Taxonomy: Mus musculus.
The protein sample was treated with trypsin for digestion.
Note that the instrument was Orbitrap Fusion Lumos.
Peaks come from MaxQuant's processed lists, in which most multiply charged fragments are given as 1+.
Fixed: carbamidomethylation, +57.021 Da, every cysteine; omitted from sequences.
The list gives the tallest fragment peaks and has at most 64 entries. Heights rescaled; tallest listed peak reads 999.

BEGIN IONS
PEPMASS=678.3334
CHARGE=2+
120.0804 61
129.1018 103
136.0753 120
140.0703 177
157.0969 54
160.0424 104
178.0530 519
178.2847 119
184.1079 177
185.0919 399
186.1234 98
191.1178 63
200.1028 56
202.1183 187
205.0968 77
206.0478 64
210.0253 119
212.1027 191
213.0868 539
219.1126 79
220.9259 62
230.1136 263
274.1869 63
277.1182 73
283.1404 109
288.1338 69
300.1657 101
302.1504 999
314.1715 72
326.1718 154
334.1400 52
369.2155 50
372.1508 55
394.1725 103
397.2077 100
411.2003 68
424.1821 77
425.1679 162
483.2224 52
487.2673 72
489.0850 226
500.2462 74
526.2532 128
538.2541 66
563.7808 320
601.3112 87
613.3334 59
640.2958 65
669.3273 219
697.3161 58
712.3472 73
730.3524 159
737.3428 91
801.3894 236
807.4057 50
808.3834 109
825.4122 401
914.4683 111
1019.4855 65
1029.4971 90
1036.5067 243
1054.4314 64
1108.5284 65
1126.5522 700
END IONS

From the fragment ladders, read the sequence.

Since the precursor at m/z 678.3334 has charge 2+, its neutral mass is 1354.652 Da.

y series, C-terminal end first, starting from the mass of water plus a proton (19.018):
y1 205.0968: +186.0790 = W
y2 302.1504: +97.0536 = P
y4 487.2673: +185.1169 = maybe G + K; order not shown
y5 601.3112: +114.0439 = N
y6 730.3524: +129.0412 = E
y7 801.3894: +71.0370 = A
y8 914.4683: +113.0789 = L/I
y9 1029.4971: +115.0288 = D
y10 1126.5522: +97.0551 = P
MH+ minus the last y ion: 229.11 = maybe Q + T; order not shown

So far the sequence reads [229.11]PDLAEN[185.1169]PW, with masses in place of the unread parts. I and L are not distinguished.

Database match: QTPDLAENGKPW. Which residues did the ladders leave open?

Gap 229.11 -> QT (229.106)
Gap 185.1169 -> GK (185.116)
Total: 1354.652 Da calculated, 1354.652 Da from the precursor.

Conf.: 99%
Explained peaks: 186.1234 internal GK, 202.1183 a_2, 205.0968 y_1, 212.1027 b_2-H2O, 213.0868 b_2-NH3, 230.1136 b_2, 300.1657 internal NGK, 302.1504 y_2, 314.1715 internal LAE, 326.1718 internal PDL, 372.1508 internal AENG, 397.2077 internal PDLA, 424.1821 b_4-H2O, 425.1679 b_4-NH3, 487.2673 y_4, 526.2532 internal PDLAE, 538.2541 b_5-NH3, 563.7808 y_10^2+, 601.3112 y_5, 640.2958 internal PDLAEN, 669.3273 p-H2O^2+, 712.3472 y_6-H2O, 730.3524 y_6, 737.3428 b_7-H2O, 801.3894 y_7, 914.4683 y_8, 1029.4971 y_9, 1036.5067 b_10-H2O, 1126.5522 y_10